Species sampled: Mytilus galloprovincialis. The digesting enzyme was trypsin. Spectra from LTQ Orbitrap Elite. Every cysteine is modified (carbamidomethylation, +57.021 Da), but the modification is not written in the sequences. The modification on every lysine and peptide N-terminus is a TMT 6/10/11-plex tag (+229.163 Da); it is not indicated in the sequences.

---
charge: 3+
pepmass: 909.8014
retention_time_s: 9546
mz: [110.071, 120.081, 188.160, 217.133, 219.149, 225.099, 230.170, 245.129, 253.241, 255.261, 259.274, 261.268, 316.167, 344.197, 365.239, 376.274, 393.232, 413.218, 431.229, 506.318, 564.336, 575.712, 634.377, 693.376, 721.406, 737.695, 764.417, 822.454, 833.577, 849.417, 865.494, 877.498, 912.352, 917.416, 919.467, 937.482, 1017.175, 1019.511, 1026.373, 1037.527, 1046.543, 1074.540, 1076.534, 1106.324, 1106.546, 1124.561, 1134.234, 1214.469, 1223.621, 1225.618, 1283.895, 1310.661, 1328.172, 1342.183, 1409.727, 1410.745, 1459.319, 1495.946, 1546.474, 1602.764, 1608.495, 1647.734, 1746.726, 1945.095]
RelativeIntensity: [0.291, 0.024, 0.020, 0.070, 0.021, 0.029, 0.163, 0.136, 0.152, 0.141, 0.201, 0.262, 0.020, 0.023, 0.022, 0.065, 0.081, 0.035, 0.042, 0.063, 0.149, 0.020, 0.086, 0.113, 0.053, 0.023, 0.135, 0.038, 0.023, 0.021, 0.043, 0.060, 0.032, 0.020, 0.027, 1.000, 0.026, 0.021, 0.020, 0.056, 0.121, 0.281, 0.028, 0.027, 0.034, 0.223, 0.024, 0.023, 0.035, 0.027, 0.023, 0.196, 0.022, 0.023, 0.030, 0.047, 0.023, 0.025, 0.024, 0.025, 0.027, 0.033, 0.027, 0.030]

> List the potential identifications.
#1 YLQSTDHPFVSVSCLAEGMK, 99%

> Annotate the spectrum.
imm. H	110.071
imm. F	120.081
internal-PF-CO	217.133
whole tag	230.170
internal-PF	245.129
internal-PFV	344.197
a1	365.239
y1	376.274
b1	393.232
internal-PFVS	431.229
b2	506.318
y3	564.336
b3	634.377
y4	693.376
b4	721.406
y5	764.417
b5	822.454
y6	877.498
b6-H2O	919.467
b6	937.482
y7-H2O	1019.511
y7	1037.527
a7	1046.543
b7	1074.540
y8-H2O	1106.546
y8	1124.561
y9	1223.621
y10	1310.661
y11	1409.727

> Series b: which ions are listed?
b1, b2, b3, b4, b5, b6 and b7.